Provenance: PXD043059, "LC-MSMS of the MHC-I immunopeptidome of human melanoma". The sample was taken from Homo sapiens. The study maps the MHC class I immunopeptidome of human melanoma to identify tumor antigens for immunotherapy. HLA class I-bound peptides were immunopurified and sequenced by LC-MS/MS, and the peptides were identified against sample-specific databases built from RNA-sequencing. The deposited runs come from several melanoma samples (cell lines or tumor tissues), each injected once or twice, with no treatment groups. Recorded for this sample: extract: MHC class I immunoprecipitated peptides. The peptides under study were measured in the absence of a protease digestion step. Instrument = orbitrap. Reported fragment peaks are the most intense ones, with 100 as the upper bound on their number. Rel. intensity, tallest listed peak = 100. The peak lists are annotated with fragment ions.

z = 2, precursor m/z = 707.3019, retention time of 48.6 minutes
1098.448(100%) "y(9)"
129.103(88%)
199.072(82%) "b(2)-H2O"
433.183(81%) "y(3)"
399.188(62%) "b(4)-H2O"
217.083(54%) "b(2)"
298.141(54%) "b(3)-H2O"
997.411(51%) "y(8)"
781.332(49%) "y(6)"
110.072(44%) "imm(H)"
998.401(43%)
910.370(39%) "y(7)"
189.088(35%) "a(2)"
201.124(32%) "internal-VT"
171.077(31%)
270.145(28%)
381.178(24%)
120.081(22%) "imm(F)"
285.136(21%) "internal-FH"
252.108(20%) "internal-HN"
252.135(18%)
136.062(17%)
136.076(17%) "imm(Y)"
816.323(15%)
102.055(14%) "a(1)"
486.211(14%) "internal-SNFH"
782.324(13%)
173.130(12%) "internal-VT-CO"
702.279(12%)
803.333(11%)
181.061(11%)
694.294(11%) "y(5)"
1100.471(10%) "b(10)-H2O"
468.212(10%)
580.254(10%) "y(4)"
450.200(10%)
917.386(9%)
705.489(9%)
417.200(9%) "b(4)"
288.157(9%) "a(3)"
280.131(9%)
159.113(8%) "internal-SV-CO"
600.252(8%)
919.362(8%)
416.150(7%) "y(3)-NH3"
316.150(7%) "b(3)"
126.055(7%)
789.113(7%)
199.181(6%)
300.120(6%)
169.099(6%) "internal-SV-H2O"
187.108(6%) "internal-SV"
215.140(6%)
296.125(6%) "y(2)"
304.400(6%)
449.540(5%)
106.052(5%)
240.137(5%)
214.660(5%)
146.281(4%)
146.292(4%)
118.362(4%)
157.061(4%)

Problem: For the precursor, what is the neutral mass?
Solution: Computed: 1412.589 Da. Method: (m/z − 1.00728) × 2.

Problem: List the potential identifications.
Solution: ESVTSESNFHNY
Posterior probability: 99%
Other possibilities: nothing close

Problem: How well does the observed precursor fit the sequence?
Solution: m/z calculated: 707.2995. Resulting error: +3.4 ppm.

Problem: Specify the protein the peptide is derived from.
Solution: Chondroitin sulfate N-acetylgalactosaminyltransferase 2 (CSGALNACT2, Q8N6G5), residues 323 to 334.